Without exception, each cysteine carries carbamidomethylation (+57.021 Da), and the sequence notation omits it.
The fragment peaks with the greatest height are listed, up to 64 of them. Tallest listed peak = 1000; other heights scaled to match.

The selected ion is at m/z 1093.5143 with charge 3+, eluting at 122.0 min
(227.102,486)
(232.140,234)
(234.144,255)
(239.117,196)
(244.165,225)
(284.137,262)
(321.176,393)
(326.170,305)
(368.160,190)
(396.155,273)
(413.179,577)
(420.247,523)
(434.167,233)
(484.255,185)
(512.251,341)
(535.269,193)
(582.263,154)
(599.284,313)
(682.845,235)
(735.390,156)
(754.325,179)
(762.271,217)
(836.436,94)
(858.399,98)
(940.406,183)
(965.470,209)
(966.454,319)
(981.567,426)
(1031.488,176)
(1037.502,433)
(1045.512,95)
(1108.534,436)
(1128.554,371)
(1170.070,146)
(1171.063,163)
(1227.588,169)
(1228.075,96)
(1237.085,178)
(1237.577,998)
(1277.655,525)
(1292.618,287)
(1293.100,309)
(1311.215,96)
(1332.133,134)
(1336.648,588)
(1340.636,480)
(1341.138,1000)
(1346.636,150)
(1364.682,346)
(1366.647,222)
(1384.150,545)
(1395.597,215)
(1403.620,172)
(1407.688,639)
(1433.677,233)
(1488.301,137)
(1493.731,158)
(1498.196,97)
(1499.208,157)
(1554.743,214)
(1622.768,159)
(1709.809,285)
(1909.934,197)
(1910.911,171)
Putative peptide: WPEVSPEDTQSLSLSEESPSKETSLDVSSK
Estimated confidence: 0.99
PTMs: none
Cleavages seen: 20 of 29
Order not fixed by the main ion series: P6-E7, T9-L12, S13-L14, P19-K21, S24-L25, S29-K30
Ion assignments:
y(2) 234.144
b(2) 284.137
y(3) 321.176
int(PEV) 326.170
b(3) 413.179
y(4) 420.247
a(4) 484.255
b(4) 512.251
y(5) 535.269
b(5) 599.284
y(13)^2+ 682.845
y(7) 735.390
y(8) 836.436
b(8) 940.406
y(9) 965.470
y(29)^3+ 1031.488
y(22)^2+ 1170.070
y(23)^2+ 1227.588
y(12) 1277.655
y(25)-NH3^2+ 1332.133
y(25)^2+ 1340.636
y(25)^2+ isotope 1341.138
y(13) 1364.682
y(26)^2+ 1384.150
y(27)^2+ 1433.677
y(14) 1493.731
y(28)^2+ 1498.196
y(15) 1622.768
y(16) 1709.809
y(18) 1909.934

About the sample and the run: The study covers Macaca mulatta and Rattus norvegicus. Conditions of this sample: material: dorsolateral prefrontal cortex; time: 25.3 years of age; age group: aged; extract: heat-stable fraction, total lysate (unenriched). Proteolysis was carried out with trypsin. Instrument for these spectra: Q Exactive.